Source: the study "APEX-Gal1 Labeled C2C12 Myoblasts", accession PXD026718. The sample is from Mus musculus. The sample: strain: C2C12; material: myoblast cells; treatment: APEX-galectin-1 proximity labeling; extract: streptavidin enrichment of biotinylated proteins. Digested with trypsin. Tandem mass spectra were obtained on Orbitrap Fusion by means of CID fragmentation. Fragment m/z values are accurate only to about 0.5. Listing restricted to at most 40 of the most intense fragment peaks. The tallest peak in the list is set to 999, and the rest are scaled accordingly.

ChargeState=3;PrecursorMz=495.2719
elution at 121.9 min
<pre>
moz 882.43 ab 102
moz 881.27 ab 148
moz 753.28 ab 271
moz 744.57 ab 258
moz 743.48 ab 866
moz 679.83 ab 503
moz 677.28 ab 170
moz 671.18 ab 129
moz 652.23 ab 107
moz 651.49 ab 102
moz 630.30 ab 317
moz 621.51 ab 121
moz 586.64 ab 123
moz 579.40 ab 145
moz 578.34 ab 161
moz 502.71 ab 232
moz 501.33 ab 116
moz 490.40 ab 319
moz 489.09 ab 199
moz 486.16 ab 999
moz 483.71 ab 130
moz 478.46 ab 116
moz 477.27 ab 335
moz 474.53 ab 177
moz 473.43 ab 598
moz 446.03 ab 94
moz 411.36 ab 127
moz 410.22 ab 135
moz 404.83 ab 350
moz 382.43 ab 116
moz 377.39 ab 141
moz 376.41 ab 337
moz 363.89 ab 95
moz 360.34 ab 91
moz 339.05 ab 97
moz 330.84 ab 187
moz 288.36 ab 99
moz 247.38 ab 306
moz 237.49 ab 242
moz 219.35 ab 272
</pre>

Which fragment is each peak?
mz,ion
376.41,y1+
490.40,y2+
621.51,y9++
677.28,b6+
339.05,b6++
881.27,b8+
882.43,b8+ isotope

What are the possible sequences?
IESEAFFGLNK[TMT6plex] (confidence 98%)

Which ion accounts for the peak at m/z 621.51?
The signal at m/z 621.51 corresponds to y9++, namely the last 9 residues (SEAFFGLNK), charge 2+.